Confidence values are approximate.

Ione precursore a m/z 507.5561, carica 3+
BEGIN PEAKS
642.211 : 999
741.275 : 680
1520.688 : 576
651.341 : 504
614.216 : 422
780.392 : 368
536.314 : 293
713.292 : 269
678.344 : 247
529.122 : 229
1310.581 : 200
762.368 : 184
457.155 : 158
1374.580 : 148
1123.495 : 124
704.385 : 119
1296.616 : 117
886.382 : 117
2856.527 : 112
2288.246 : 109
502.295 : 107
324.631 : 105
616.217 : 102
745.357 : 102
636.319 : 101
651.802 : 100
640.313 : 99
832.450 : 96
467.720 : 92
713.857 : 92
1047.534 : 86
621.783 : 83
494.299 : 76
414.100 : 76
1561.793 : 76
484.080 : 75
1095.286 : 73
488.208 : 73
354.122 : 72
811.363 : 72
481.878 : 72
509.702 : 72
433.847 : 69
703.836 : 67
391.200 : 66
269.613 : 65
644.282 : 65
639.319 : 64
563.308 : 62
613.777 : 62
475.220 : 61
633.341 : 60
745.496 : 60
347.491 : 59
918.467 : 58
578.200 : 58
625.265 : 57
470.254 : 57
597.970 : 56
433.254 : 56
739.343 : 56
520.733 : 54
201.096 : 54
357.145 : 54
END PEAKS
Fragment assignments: 536.314 = y4; 651.341 = y5; 780.392 = y6; 529.122 = b4; 642.211 = b5; 741.275 = b6; 1374.580 = b11; 633.341 = y5-H2O; 762.368 = y6-H2O; 621.783 = y10-NH3++; 614.216 = a5
Matches:
#1 NM[Oxidation]QDLVEDFKNK with an aluminium ion in place of three protons (+23.958 Da) (unlocalised)	0.90

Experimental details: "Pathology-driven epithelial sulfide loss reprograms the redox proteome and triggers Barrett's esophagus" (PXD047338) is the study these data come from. Taxon: Homo sapiens. Sample details: material: esophageal biopsy. Protease for the digest: trypsin. Data acquired on timsTOF Pro 2.